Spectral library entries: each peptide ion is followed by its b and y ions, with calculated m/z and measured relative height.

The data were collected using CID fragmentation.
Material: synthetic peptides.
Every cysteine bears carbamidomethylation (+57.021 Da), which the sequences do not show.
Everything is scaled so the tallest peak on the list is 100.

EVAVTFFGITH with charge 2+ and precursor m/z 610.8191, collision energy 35
(229.118,4) <b(2)>
(257.124,4) <y(2)>
(300.155,6) <b(3)>
(370.208,4) <y(3)>
(399.224,8) <b(4)>
(427.230,17) <y(4)>
(461.245,3) <y(8)++>
(496.764,3) <y(9)++>
(500.271,5) <b(5)>
(574.298,22) <y(5)>
(647.340,3) <b(6)>
(721.367,26) <y(6)>
(794.408,4) <b(7)>
(822.414,100) <y(7)>
(851.430,2) <b(8)>
(921.483,10) <y(8)>
(964.514,2) <b(9)>
(992.520,19) <y(9)>

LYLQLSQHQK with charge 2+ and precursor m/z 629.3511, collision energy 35
(275.171,11) <y(2)>
(277.155,42) <b(2)>
(370.706,3) <y(6)++>
(390.239,16) <b(3)>
(412.230,33) <y(3)>
(434.735,6) <y(7)++>
(491.277,100) <y(8)++>
(518.297,18) <b(4)>
(540.289,13) <y(4)>
(556.298,2) <b(9)++>
(572.809,41) <y(9)++>
(718.413,4) <b(6)>
(740.405,93) <y(6)>
(846.472,5) <b(7)>
(868.464,57) <y(7)>
(981.548,55) <y(8)>
(983.531,33) <b(8)>
(1111.589,19) <b(9)>
(1144.611,2) <y(9)>

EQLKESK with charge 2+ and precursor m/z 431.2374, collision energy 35
(234.145,100) <y(2)>
(246.145,14) <y(4)++>
(491.282,14) <y(4)>
(604.366,29) <y(5)>
(628.330,57) <b(5)>
(715.362,14) <b(6)>

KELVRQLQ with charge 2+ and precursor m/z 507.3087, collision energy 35
(147.076,5) <y(1)>
(258.145,9) <b(2)>
(260.160,5) <y(2)>
(371.229,12) <b(3)>
(377.732,3) <b(6)++>
(378.740,1) <y(6)++>
(388.219,2) <y(3)>
(434.274,54) <b(7)++>
(443.261,9) <y(7)++>
(470.297,10) <b(4)>
(544.320,33) <y(4)>
(626.398,10) <b(5)>
(643.389,32) <y(5)>
(754.457,7) <b(6)>
(756.473,85) <y(6)>
(867.541,39) <b(7)>
(885.515,100) <y(7)>

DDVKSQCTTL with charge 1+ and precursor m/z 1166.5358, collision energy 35
(458.225,2) <b(4)>
(494.228,2) <y(4)>
(545.257,4) <b(5)>
(622.286,2) <y(5)>
(673.315,12) <b(6)>
(709.319,4) <y(6)>
(833.346,6) <b(7)>
(837.413,20) <y(7)>
(934.393,7) <b(8)>
(936.482,100) <y(8)>
(1035.441,15) <b(9)>
(1051.509,13) <y(9)>

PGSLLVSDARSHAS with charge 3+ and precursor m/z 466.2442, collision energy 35
(155.081,7) <b(2)>
(177.087,6) <y(2)>
(201.093,2) <y(4)++>
(242.114,7) <b(3)>
(314.146,6) <y(3)>
(314.662,100) <y(6)++>
(355.198,9) <b(4)>
(372.175,5) <y(7)++>
(401.178,10) <y(4)>
(415.691,19) <y(8)++>
(498.777,3) <b(10)++>
(521.767,37) <y(10)++>
(542.293,3) <b(11)++>
(557.279,2) <y(5)>
(567.350,8) <b(6)>
(578.309,13) <y(11)++>
(610.823,76) <b(12)++>
(621.826,49) <y(12)++>
(628.316,6) <y(6)>
(646.341,9) <b(13)++>
(650.336,72) <y(13)++>
(654.382,4) <b(7)>
(743.343,5) <y(7)>
(769.409,30) <b(8)>
(830.375,15) <y(8)>
(929.444,4) <y(9)>

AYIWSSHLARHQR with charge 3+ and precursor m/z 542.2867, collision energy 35
(235.108,15) <b(2)>
(303.178,3) <y(2)>
(334.191,1) <y(5)++>
(348.192,6) <b(3)>
(390.733,2) <y(6)++>
(440.236,1) <y(3)>
(459.262,4) <y(7)++>
(502.778,8) <y(8)++>
(534.271,6) <b(4)>
(546.294,5) <y(9)++>
(621.303,1) <b(5)>
(639.334,100) <y(10)++>
(695.876,77) <y(11)++>
(777.408,3) <y(12)++>

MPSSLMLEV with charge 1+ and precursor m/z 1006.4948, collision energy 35
(316.133,1) <b(3)>
(516.249,19) <b(5)>
(604.337,1) <y(5)>
(647.289,31) <b(6)>
(760.373,53) <b(7)>
(778.401,3) <y(7)>
(875.454,4) <y(8)>
(889.416,100) <b(8)>

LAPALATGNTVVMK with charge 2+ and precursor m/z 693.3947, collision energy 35
(278.153,2) <y(2)>
(282.181,2) <b(3)>
(353.218,3) <b(4)>
(377.222,4) <y(3)>
(466.302,7) <b(5)>
(476.290,2) <y(4)>
(537.340,8) <b(6)>
(552.808,1) <y(11)++>
(577.338,2) <y(5)>
(601.334,100) <y(12)++>
(636.853,4) <y(13)++>
(638.387,8) <b(7)>
(748.402,13) <y(7)>
(849.450,12) <y(8)>
(910.499,2) <b(10)>
(920.487,13) <y(9)>
(1009.568,6) <b(11)>
(1033.571,3) <y(10)>
(1108.636,3) <b(12)>
(1201.661,2) <y(12)>
(1239.677,3) <b(13)>

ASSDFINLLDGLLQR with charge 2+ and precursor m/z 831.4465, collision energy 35
(303.178,13) <y(2)>
(361.135,4) <b(4)>
(416.262,47) <y(3)>
(508.204,10) <b(5)>
(529.346,11) <y(4)>
(586.367,71) <y(5)>
(621.288,25) <b(6)>
(701.394,93) <y(6)>
(708.896,3) <y(12)++>
(735.331,7) <b(7)>
(752.412,11) <y(13)++>
(795.928,3) <y(14)++>
(814.478,90) <y(7)>
(848.415,21) <b(8)>
(927.562,29) <y(8)>
(961.499,29) <b(9)>
(1041.605,100) <y(9)>
(1076.526,39) <b(10)>
(1133.547,8) <b(11)>
(1154.689,34) <y(10)>
(1246.631,33) <b(12)>
(1301.758,9) <y(11)>
(1359.715,15) <b(13)>
(1487.774,23) <b(14)>

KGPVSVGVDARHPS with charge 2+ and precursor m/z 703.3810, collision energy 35
(203.103,3) <y(2)>
(340.162,4) <y(3)>
(382.245,4) <b(4)>
(469.277,4) <b(5)>
(496.263,5) <y(4)>
(512.762,7) <y(10)++>
(533.804,5) <b(11)++>
(562.296,2) <y(11)++>
(567.300,100) <y(5)>
(568.345,31) <b(6)>
(602.333,38) <b(12)++>
(610.823,24) <y(12)++>
(625.367,2) <b(7)>
(639.333,60) <y(13)++>
(650.860,12) <b(13)++>
(682.327,15) <y(6)>
(724.435,4) <b(8)>
(781.395,6) <y(7)>
(838.417,51) <y(8)>
(839.462,93) <b(9)>
(910.499,2) <b(10)>
(937.485,17) <y(9)>
(1024.517,27) <y(10)>
(1066.600,12) <b(11)>
(1123.585,2) <y(11)>
(1203.659,8) <b(12)>
(1220.638,2) <y(12)>
(1277.660,5) <y(13)>

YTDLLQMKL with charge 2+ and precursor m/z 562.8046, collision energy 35
(260.197,20) <y(2)>
(265.118,14) <b(2)>
(380.145,9) <b(3)>
(391.237,9) <y(3)>
(430.749,16) <y(7)++>
(481.273,3) <y(8)++>
(493.229,11) <b(4)>
(497.257,100) <b(8)++>
(519.296,30) <y(4)>
(606.313,24) <b(5)>
(632.380,16) <y(5)>
(734.372,14) <b(6)>
(745.464,9) <y(6)>
(860.491,53) <y(7)>
(865.412,23) <b(7)>
(961.539,6) <y(8)>
(993.507,24) <b(8)>

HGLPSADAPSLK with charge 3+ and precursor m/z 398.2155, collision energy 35
(147.113,6) <y(1)>
(195.088,1) <b(2)>
(203.116,2) <b(4)++>
(222.644,18) <y(4)++>
(246.632,6) <b(5)++>
(258.163,13) <y(5)++>
(260.197,4) <y(2)>
(282.150,12) <b(6)++>
(308.172,10) <b(3)>
(315.676,36) <y(6)++>
(339.664,19) <b(7)++>
(347.229,5) <y(3)>
(351.195,33) <y(7)++>
(375.182,65) <b(8)++>
(405.224,1) <b(4)>
(423.709,5) <b(9)++>
(443.237,4) <y(9)++>
(444.282,100) <y(4)>
(467.225,2) <b(10)++>
(492.257,25) <b(5)>
(515.319,35) <y(5)>
(523.767,7) <b(11)++>
(563.294,20) <b(6)>
(630.346,85) <y(6)>
(678.321,15) <b(7)>
(701.383,8) <y(7)>
(749.358,2) <b(8)>